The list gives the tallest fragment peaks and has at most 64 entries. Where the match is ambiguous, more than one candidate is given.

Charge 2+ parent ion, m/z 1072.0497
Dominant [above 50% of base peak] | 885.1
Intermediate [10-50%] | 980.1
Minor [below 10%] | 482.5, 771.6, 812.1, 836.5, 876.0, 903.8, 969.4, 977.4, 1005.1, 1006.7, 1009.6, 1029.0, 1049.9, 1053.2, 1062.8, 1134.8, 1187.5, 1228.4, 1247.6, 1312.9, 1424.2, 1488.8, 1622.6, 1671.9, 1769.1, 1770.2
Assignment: IAW(kyn)PPPTELGSSGSALEEGIK
Confidence in the match: possible, 40%
Neutral mass: 2142.085 Da
Peaks accounted for: 885.1 is y18²⁺, 980.1 is y19²⁺, 1671.9 is y17, 1134.8 is y12, 836.5 is y17²⁺, 1247.6 is y13, 1009.6 is b9

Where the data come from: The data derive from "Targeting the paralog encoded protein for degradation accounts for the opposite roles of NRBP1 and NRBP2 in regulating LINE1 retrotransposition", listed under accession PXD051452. The sample was prepared from Homo sapiens. The sample: strain: MCF-7; material: cells; extract: immunoprecipitate, in-gel trypsin digest. Digestion protease: trypsin. Fragment masses are of low resolution, good to about 0.5 m/z.